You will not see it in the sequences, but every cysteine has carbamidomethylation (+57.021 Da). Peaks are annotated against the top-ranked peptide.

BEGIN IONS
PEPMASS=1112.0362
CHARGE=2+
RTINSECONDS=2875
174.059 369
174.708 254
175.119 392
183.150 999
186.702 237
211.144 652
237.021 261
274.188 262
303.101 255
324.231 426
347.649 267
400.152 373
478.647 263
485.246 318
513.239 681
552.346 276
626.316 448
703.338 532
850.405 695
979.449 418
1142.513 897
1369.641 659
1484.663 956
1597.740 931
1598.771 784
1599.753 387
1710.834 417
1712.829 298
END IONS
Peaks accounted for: [(183.150, "int(PI-CO)"), (1484.663, "y12+"), (1597.740, "y13+"), (1142.513, "y9+"), (850.405, "y7+"), (513.239, "b4+"), (1369.641, "y11+"), (211.144, "int(PI)"), (703.338, "y6+"), (626.316, "b5+"), (324.231, "int(PII)"), (979.449, "y8+"), (1710.834, "y14+"), (175.119, "y1+"), (400.152, "b3+"), (174.059, "b1+"), (485.246, "a4+"), (274.188, "y2+"), (303.101, "b2+")]
Possible identities:
- (+42.01)-MEPIIIDNLYEFGNEEVR (confident)
Mods: acetylation on the N-terminus | Error: +0.6 ppm | Neutral mass: 2222.058 Da | Residues whose order the peaks leave open: N8-L9, G13-E16

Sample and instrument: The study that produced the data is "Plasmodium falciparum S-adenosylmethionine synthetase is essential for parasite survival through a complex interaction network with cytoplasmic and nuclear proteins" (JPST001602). The sample: organism: Plasmodium falciparum; strain: NF54; extract: streptavidin pull-down of biotinylated proteins; method: nanoLC-MS/MS Orbitrap Exploris 480 DDA positive mode. Protein cleavage by trypsin. Ion dissociation was performed by HCD.